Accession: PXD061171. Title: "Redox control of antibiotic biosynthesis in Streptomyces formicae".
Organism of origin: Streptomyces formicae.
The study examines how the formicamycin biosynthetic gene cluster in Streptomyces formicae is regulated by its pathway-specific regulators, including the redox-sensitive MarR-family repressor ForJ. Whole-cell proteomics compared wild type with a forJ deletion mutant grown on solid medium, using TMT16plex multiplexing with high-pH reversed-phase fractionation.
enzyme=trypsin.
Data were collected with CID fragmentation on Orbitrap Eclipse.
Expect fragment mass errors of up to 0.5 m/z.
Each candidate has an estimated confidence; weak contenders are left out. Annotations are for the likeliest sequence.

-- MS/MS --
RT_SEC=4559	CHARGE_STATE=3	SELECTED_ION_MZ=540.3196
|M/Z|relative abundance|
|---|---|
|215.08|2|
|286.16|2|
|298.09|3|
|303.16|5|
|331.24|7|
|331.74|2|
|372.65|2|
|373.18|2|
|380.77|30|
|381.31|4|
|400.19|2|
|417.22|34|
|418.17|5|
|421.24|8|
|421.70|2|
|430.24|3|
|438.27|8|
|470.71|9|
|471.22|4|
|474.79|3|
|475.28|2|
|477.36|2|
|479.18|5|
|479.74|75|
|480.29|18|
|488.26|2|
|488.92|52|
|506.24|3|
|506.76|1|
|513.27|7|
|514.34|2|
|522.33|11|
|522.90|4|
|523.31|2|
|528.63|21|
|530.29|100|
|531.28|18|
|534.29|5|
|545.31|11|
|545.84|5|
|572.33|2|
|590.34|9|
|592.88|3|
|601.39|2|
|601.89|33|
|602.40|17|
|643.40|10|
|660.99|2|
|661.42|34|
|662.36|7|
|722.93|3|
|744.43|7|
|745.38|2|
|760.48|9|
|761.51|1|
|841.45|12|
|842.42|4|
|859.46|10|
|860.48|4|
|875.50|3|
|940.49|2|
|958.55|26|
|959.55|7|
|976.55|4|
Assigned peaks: 303.16 (y2); 372.65 (y6++); 380.77 (b5++); 400.19 (y3-NH3); 417.22 (y3); 418.17 (y3 M+1); 430.24 (y7++); 438.27 (b6++); 470.71 (y8-H2O++); 477.36 (b2); 479.74 (y8++); 488.92 (b7++); 513.27 (y4-NH3); 514.34 (y4-NH3 M+1); 530.29 (y4); 531.28 (y4 M+1); 545.31 (b8++); 590.34 (b3); 592.88 (b9-H2O++); 601.89 (b9++); 643.40 (y5); 661.42 (b4); 662.36 (b4 M+1); 722.93 (b11++); 744.43 (y6); 745.38 (y6 M+1); 760.48 (b5); 761.51 (b5 M+1); 841.45 (y7-H2O); 859.46 (y7); 860.48 (y7 M+1); 875.50 (b6); 940.49 (y8-H2O); 958.55 (y8); 959.55 (y8 M+1); 976.55 (b7)
Ranked matches:
* (tmtpro)-TALAVDTIINQR: 99%
Modified residues: a TMTpro tag on the N-terminus
Elemental formula: C64[13C]7H124N18[15N]2O22
Calculated monoisotopic mass: 1617.9375 Da
Precursor mass error: -0.3 ppm
Matched intensity: 79%
Precursor neutral mass: 1617.937 Da